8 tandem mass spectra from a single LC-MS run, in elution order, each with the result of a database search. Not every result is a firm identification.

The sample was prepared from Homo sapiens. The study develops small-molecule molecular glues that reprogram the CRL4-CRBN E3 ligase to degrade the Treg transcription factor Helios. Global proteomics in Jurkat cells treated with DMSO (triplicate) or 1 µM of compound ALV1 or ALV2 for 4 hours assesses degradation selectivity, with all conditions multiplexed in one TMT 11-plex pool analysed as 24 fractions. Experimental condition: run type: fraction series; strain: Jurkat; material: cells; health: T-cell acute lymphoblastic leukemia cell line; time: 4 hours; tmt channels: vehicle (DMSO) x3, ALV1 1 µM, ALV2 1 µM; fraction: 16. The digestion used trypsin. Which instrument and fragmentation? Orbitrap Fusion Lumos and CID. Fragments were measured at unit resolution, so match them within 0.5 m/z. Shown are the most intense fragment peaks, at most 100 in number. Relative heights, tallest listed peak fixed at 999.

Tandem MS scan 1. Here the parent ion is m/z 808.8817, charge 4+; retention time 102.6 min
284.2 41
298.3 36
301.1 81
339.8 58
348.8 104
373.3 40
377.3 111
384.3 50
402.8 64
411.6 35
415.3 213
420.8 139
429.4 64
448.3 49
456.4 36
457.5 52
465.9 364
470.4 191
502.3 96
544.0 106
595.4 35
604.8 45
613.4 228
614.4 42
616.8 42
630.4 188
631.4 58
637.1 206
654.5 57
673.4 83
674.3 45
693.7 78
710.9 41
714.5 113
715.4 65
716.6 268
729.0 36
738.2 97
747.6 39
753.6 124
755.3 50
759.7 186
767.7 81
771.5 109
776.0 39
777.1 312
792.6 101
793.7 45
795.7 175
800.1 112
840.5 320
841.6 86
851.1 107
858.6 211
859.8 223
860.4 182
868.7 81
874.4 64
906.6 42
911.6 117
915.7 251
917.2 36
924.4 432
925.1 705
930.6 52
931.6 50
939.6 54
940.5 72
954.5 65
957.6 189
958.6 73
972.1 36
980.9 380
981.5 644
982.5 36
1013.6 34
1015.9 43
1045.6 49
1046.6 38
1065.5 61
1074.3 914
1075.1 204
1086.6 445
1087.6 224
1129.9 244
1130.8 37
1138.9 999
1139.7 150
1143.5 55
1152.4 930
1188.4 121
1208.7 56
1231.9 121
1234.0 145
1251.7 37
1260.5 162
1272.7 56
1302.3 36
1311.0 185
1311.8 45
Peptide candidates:
- (tmt)-ANPTTGSVEWLEEDEHYDYHQEIAR(me), 80%
- (tmt)-ANPTTGSVEWLEEDEHYDYHQE(me)IAR, 5%
Peak labels for the first candidate: {"301.1": "b1", "373.3": "y3", "384.3": "y6(2+)", "415.3": "b2", "465.9": "y7(2+)", "502.3": "y4", "544.0": "b9(2+)", "595.4": "b4-H2O", "604.8": "y9(2+)", "613.4": "b4", "614.4": "b4 M+1", "630.4": "y5", "631.4": "y5 M+1", "673.4": "y10(2+)", "714.5": "b5", "715.4": "b5 M+1", "716.6": "y16(3+)", "759.7": "y17(3+)", "771.5": "b6", "792.6": "y18(3+)", "795.7": "y12(2+)", "840.5": "b7-H2O or y20(3+)", "851.1": "y13-H2O(2+)", "858.6": "b7", "859.8": "y13(2+)", "924.4": "y14(2+)", "930.6": "y7", "939.6": "b8-H2O", "957.6": "b8", "958.6": "b8 M+1", "980.9": "y15(2+)", "1045.6": "y8", "1046.6": "y8 M+1", "1074.3": "y16(2+)", "1086.6": "b9", "1087.6": "b9 M+1", "1138.9": "y17(2+)", "1152.4": "b18(2+)", "1188.4": "y18(2+)", "1208.7": "y9", "1231.9": "y19(2+)", "1234.0": "b19(2+)", "1260.5": "y20(2+)", "1272.7": "b10", "1311.0": "y21(2+)"}

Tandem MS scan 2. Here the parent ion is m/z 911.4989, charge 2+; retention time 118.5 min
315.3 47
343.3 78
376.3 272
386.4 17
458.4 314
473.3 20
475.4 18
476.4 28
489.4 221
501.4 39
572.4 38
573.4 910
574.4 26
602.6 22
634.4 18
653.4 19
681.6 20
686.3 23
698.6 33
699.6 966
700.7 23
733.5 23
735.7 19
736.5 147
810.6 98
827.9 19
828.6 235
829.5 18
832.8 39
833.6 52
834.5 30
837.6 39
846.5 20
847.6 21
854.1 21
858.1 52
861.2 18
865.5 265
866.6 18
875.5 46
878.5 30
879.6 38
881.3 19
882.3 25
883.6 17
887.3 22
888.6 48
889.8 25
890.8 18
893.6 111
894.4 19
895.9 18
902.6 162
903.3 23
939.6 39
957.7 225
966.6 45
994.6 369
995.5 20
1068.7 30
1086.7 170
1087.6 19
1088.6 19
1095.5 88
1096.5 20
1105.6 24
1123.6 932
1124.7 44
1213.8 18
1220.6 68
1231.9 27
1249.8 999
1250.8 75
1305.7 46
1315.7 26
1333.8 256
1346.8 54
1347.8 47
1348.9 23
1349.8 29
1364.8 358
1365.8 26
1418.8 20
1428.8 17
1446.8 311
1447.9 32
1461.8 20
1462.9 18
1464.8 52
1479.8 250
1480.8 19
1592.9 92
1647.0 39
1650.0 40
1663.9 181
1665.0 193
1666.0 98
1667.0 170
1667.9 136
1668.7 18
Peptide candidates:
- (tmt)-IDDYEEEPILK(tmt), 99%
Precursor error: +1.0 ppm
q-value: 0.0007
Peak labels: {"315.3": "a1", "343.3": "b1", "376.3": "y1", "458.4": "b2", "489.4": "y2", "573.4": "b3", "574.4": "b3 M+1", "602.6": "y3", "699.6": "y4", "700.7": "y4 M+1", "736.5": "b4", "810.6": "y5-H2O", "828.6": "y5", "829.5": "y5 M+1", "837.6": "a5", "847.6": "b5-H2O", "865.5": "b5", "866.6": "b5 M+1", "902.6": "parent-H2O(2+)", "957.7": "y6", "966.6": "a6", "994.6": "b6", "995.5": "b6 M+1", "1068.7": "y7-H2O", "1086.7": "y7", "1087.6": "y7 M+1", "1095.5": "a7", "1105.6": "b7-H2O", "1123.6": "b7", "1124.7": "b7 M+1", "1220.6": "b8", "1231.9": "y8-H2O", "1249.8": "y8", "1250.8": "y8 M+1", "1305.7": "a9", "1315.7": "b9-H2O", "1333.8": "b9", "1346.8": "y9-H2O", "1364.8": "y9", "1365.8": "y9 M+1", "1428.8": "b10-H2O", "1446.8": "b10", "1447.9": "b10 M+1", "1461.8": "y10-H2O", "1479.8": "y10", "1480.8": "y10 M+1"}

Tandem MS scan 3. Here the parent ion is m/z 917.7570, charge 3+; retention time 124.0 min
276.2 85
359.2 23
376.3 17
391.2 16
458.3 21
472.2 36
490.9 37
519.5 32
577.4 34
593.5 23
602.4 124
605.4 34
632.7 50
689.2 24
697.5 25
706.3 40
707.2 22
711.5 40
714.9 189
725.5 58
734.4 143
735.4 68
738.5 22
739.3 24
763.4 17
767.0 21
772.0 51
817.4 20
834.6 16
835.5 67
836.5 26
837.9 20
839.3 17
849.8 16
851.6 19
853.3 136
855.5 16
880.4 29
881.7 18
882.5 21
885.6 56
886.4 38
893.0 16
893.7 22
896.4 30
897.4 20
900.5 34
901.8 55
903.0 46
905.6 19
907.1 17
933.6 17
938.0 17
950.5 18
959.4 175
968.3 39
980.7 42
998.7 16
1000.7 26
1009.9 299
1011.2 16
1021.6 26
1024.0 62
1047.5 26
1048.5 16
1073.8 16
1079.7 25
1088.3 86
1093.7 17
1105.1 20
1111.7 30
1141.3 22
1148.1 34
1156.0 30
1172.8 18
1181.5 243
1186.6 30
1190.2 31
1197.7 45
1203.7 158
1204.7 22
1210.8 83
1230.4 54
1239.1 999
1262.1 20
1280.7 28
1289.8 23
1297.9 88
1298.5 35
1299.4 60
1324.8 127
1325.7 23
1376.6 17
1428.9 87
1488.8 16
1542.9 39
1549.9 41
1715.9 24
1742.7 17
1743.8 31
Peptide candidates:
- (tmt)-EVFEFRPELVNDD(-h2o)DEEADDTR, 60%
- (tmt)-EVFEFRPELVND(-h2o)DDEEADDTR, 25%
Peak labels for the first candidate: {"276.2": "y2", "359.2": "b1", "458.3": "b2", "519.5": "b6(2+)", "605.4": "b3", "706.3": "y6", "707.2": "y6 M+1", "734.4": "b4", "735.4": "b4 M+1", "738.5": "b10(2+)", "835.5": "y7", "836.5": "y7 M+1", "853.3": "b12(2+)", "959.4": "b14(2+)", "1009.9": "y17(2+)", "1047.5": "y9", "1048.5": "y9 M+1", "1088.3": "b16(2+)", "1181.5": "b18(2+)"}

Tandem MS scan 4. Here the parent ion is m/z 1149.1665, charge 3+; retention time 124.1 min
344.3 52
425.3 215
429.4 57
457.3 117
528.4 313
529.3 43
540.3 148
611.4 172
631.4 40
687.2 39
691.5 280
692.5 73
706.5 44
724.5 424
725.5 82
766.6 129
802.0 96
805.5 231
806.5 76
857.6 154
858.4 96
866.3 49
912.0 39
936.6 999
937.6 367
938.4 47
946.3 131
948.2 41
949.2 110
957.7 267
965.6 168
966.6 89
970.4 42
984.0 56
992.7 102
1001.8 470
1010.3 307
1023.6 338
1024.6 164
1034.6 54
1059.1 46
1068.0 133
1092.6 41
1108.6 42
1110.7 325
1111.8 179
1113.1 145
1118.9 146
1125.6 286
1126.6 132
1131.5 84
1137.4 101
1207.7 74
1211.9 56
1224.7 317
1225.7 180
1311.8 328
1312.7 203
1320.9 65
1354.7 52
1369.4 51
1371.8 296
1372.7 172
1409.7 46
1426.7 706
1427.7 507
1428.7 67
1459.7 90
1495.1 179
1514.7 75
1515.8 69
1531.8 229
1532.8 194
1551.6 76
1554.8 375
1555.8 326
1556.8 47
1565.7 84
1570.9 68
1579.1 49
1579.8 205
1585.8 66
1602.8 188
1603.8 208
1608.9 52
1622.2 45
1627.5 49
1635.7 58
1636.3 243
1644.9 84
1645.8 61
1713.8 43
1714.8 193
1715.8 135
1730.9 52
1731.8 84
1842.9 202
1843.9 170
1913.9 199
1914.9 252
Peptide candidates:
- (tmt)-NIAYNC(cam)C(cam)WDQC(cam)Q(deam)AC(cam)FNSSPDLADHIR, 40%
- (tmt)-NIAYNC(cam)C(cam)WDQC(cam)QAC(cam)FNSSPDLADHIR isolated at M+1, 20%
- (tmt)-NIAYNC(cam)C(cam)WDQ(deam)C(cam)QAC(cam)FNSSPDLADHIR, 20%
- (tmt)-NIAYNC(cam)C(cam)WDQC(cam)QAC(cam)FN(deam)SSPDLADHIR, 10%
Peak labels for the first candidate: {"344.3": "b1", "425.3": "y3", "429.4": "a2", "457.3": "b2", "528.4": "b3", "529.3": "b3 M+1", "540.3": "y4", "611.4": "y5", "631.4": "y16(3+)", "691.5": "b4", "692.5": "b4 M+1", "706.5": "y6-H2O", "724.5": "y6", "725.5": "y6 M+1", "766.6": "y13(2+)", "802.0": "y14(2+)", "805.5": "b5", "806.5": "b5 M+1", "857.6": "y15-H2O(2+)", "936.6": "y8", "937.6": "y8 M+1", "946.3": "y16(2+)", "949.2": "b13-H2O(2+)", "965.6": "b6", "966.6": "b6 M+1", "1010.3": "y17(2+)", "1023.6": "y9", "1024.6": "y9 M+1", "1059.1": "y18-H2O(2+)", "1068.0": "y18(2+)", "1092.6": "y10-H2O", "1108.6": "b7-NH3", "1110.7": "y10", "1125.6": "b7", "1126.6": "b7 M+1", "1207.7": "y11-NH3", "1224.7": "y11", "1225.7": "y11 M+1", "1311.8": "b8", "1312.7": "b8 M+1", "1354.7": "y12-NH3", "1371.8": "y12", "1372.7": "y12 M+1", "1426.7": "b9", "1427.7": "b9 M+1", "1459.7": "y23(2+)", "1495.1": "y24(2+)", "1514.7": "y13-NH3", "1515.8": "y13-NH3 M+1", "1531.8": "y13", "1532.8": "y13 M+1", "1551.6": "y25(2+)", "1554.8": "b10", "1555.8": "b10 M+1", "1570.9": "b24-H2O(2+)", "1579.8": "b24(2+)", "1585.8": "y14-NH3", "1602.8": "y14", "1603.8": "y14 M+1", "1636.3": "b25(2+)", "1713.8": "y15-H2O", "1714.8": "b11", "1715.8": "b11 M+1", "1731.8": "y15"}

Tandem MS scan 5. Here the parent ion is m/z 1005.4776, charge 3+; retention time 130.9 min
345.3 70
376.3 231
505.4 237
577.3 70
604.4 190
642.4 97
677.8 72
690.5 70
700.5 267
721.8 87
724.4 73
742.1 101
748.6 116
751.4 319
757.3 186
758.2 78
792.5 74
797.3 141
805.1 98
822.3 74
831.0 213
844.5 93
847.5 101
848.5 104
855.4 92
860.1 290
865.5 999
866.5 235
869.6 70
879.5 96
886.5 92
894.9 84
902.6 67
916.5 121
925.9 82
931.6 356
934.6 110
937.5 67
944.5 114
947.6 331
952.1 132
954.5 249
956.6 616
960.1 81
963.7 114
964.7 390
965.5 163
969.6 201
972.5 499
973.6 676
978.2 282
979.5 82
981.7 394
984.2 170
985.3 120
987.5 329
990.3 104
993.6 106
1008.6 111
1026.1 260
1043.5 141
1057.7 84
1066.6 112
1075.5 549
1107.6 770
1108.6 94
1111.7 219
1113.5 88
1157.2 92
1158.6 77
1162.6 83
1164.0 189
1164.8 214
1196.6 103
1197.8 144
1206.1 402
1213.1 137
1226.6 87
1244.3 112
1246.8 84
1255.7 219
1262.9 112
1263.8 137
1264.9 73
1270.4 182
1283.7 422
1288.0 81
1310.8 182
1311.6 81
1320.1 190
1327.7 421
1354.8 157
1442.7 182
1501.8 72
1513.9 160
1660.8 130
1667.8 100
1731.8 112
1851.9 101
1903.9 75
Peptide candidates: no reliable match

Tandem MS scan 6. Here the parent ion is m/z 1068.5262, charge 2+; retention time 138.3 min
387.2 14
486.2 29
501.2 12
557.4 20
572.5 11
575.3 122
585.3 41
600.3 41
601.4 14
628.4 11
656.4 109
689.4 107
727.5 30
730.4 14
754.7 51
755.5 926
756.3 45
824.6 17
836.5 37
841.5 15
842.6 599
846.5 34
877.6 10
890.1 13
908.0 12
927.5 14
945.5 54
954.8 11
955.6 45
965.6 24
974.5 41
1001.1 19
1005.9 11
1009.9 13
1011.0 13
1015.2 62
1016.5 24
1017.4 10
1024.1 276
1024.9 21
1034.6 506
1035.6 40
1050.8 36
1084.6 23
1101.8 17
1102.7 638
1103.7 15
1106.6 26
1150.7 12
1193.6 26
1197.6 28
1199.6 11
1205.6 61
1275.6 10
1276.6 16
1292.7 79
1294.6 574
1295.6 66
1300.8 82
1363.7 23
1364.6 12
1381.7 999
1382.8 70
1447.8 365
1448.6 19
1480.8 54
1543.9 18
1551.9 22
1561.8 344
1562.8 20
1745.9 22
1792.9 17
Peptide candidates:
- (tmt)-GGPGSAVSPYPTFNPSSDVA, 99%
Precursor error: +0.2 ppm
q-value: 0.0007
Peak labels: {"575.3": "y6", "585.3": "b5", "656.4": "b6", "689.4": "y7", "727.5": "a7", "755.5": "b7", "836.5": "y8", "842.6": "b8", "1016.5": "y10-H2O", "1034.6": "y10", "1035.6": "y10 M+1", "1084.6": "b10-H2O", "1102.7": "b10", "1103.7": "b10 M+1", "1197.6": "y11", "1199.6": "b11", "1294.6": "y12", "1295.6": "y12 M+1", "1300.8": "b12", "1363.7": "y13-H2O", "1381.7": "y13", "1382.8": "y13 M+1", "1447.8": "b13", "1448.6": "b13 M+1", "1480.8": "y14", "1551.9": "y15", "1561.8": "b14", "1562.8": "b14 M+1", "1745.9": "b16"}

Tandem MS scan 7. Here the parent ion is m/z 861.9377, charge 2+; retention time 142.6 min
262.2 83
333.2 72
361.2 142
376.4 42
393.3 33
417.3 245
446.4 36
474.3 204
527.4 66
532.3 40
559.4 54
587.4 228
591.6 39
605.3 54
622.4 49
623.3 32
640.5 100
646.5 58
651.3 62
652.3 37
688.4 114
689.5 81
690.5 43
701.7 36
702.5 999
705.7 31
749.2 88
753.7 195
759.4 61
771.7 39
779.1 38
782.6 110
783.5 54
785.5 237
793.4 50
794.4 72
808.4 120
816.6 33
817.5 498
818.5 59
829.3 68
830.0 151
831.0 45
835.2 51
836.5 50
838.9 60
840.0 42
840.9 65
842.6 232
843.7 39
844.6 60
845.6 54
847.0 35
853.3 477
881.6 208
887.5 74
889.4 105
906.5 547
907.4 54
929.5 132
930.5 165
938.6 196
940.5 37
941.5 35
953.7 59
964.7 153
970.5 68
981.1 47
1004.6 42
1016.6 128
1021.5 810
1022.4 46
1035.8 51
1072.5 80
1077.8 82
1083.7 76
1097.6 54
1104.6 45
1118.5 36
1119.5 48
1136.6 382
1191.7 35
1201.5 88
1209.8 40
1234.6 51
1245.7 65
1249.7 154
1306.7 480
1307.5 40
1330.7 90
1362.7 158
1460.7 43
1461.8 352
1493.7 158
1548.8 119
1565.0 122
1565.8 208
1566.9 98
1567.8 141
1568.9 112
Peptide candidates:
- (tmt)-MLLN(deam)DFLNDQNR, 99%
Precursor error: -0.1 ppm
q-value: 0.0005
Peak labels: {"333.2": "a1", "361.2": "b1", "417.3": "y3", "446.4": "a2", "474.3": "b2", "532.3": "y4", "559.4": "a3", "587.4": "b3", "646.5": "y5", "702.5": "b4", "759.4": "y6", "817.5": "b5", "818.5": "b5 M+1", "853.3": "parent-H2O(2+)", "889.4": "y7-NH3", "906.5": "y7", "907.4": "y7 M+1", "964.7": "b6", "1004.6": "y8-NH3", "1021.5": "y8", "1022.4": "y8 M+1", "1077.8": "b7", "1118.5": "y9-H2O", "1119.5": "y9-NH3", "1136.6": "y9", "1191.7": "b8", "1249.7": "y10", "1306.7": "b9", "1362.7": "y11", "1548.8": "b11"}

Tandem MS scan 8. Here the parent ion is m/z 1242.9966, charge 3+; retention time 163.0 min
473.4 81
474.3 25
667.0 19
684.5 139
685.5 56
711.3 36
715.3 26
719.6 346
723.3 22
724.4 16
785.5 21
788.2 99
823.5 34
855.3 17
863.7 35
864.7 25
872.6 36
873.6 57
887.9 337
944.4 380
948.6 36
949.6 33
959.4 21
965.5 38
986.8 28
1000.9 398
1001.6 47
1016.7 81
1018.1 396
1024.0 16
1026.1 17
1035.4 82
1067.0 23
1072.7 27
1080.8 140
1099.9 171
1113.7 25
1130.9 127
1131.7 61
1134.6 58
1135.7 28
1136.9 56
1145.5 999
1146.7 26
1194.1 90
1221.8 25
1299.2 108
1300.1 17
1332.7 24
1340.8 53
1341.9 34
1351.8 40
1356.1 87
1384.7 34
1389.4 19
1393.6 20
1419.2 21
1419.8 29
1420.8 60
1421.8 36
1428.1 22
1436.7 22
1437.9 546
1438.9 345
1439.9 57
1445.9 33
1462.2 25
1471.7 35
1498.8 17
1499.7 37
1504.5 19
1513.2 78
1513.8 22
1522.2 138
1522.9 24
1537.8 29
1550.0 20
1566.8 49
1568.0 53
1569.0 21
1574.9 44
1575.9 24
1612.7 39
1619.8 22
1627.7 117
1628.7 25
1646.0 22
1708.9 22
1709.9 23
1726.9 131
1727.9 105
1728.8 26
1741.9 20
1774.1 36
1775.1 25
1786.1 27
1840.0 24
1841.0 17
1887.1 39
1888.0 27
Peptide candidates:
- (tmt)-FEK(tmt)PENEIEAQ(deam)LIC(cam)EPPINGSSTPNPK(tmt), 85%
Precursor error: +6.7 ppm
Peak labels: {"473.4": "y2", "474.3": "y2 M+1", "684.5": "y4", "685.5": "y4 M+1", "719.6": "y12(2+)", "785.5": "y5", "788.2": "b9(2+)", "823.5": "b10(2+)", "863.7": "b3", "872.6": "y6", "887.9": "b11(2+)", "944.4": "b12(2+)", "1000.9": "b13(2+)", "1016.7": "y8", "1145.5": "b15(2+)", "1194.1": "b16(2+)", "1299.2": "b18(2+)", "1332.7": "b7", "1340.8": "y11", "1341.9": "y11 M+1", "1356.1": "b19(2+)", "1420.8": "y12-NH3", "1421.8": "y12-NH3 M+1", "1437.9": "y12", "1438.9": "y12 M+1", "1445.9": "b8", "1522.2": "b23(2+)", "1566.8": "y13", "1568.0": "y13 M+1", "1574.9": "b9", "1575.9": "b9 M+1", "1627.7": "b25(2+)", "1646.0": "b10", "1708.9": "y14-H2O", "1726.9": "y14", "1727.9": "y14 M+1", "1840.0": "y15", "1841.0": "y15 M+1"}